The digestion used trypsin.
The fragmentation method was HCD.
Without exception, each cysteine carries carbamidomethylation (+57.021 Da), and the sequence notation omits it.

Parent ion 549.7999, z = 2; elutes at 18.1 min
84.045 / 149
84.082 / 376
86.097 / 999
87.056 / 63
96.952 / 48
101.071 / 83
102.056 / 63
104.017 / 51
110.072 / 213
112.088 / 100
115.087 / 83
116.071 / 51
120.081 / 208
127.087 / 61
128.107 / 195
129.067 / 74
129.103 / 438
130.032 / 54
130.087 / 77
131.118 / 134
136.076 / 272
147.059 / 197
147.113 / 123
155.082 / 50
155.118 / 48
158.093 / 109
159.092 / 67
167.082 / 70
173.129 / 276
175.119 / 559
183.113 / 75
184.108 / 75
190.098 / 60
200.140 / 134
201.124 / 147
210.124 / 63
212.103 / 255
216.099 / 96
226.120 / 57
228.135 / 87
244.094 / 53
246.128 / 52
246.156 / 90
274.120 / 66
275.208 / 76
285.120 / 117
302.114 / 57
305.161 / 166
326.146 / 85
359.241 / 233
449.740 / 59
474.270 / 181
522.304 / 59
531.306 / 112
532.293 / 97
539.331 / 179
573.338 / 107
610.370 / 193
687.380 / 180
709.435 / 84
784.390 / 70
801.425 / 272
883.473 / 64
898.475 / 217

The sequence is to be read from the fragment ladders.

At charge 2+, a precursor m/z of 549.7999 gives a neutral mass of 1097.585 Da.

y series (read from the C-terminus; start 19.018, water plus a proton):
y1 175.119: +156.101 = R
y2 246.156: +71.037 = A
y3 359.241: +113.085 = L/I
y4 474.270: +115.029 = D
y5 573.338: +99.068 = V
y6 687.380: +114.042 = N
y7 801.425: +114.045 = N
y8 898.475: +97.050 = P
From the last y ion to the whole peptide (MH+): 200.12 = a gap (could be L/I + S, or T + V, in either order)

The steps fix <gap 200.12>PNNVDLAR, where a mass stands for residues that they leave open. I and L are not distinguished.

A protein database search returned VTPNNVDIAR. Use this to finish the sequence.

200.12 = VT (calculated 200.116)
Whole peptide: calculated 1097.583 Da, measured 1097.585.

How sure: 0.99
Annotation: 86.097 is imm L/I, 87.056 is imm N, 112.088 is imm R-NH3, 158.093 is y1-NH3, 173.129 is a2, 175.119 is y1, 183.113 is b2-H2O, 201.124 is b2, 246.156 is y2, 326.146 is internal PNN, 359.241 is y3, 449.740 is y8++, 474.270 is y4, 573.338 is y5, 687.380 is y6, 784.390 is y7-NH3, 801.425 is y7, 898.475 is y8